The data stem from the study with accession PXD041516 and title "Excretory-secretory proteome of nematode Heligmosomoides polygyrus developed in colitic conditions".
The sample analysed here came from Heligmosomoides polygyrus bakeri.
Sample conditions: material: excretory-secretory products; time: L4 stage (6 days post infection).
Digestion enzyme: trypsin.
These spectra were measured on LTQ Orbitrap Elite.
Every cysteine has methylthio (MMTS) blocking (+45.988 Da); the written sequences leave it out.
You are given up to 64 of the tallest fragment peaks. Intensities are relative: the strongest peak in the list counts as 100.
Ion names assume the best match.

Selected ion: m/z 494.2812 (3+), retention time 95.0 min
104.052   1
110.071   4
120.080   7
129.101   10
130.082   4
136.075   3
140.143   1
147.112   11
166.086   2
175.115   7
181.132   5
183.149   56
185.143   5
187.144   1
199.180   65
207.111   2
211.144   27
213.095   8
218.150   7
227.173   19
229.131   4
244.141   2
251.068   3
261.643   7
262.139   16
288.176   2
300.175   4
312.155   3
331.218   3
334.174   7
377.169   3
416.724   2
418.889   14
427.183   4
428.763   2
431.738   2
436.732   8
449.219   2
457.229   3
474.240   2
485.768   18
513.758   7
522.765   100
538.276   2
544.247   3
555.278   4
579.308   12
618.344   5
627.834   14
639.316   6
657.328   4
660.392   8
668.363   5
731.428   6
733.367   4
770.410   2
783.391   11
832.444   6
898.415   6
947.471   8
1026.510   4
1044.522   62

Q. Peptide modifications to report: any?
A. None to report.

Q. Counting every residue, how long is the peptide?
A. Length: 13 residues.

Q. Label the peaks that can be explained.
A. 147.112 = y1 +K, 262.139 = y2 +D, 377.169 = y3 +D, 618.344 = y5 +KI, 733.367 = y6 +D, 832.444 = y7 +V, 416.724 = y7^2, 947.471 = y8 +D, 474.240 = y8^2, 1044.522 = y9 +P, 522.765 = y9^2, 579.308 = y10^2 +L, 627.834 = y11^2 +P, 418.889 = y11^3, 227.173 = b2 +II, 129.101 = y1-18, 1026.510 = y9-18, 513.758 = y9-18^2, 199.180 = a2, 183.149 = int IP-28, 211.144 = int IP, 312.155 = int PDV, 427.183 = int PDVD, 555.278 = int PDVDK, 668.363 = int PDVDKI

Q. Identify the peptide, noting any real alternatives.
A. IIPLPDVDKIDDK - 99%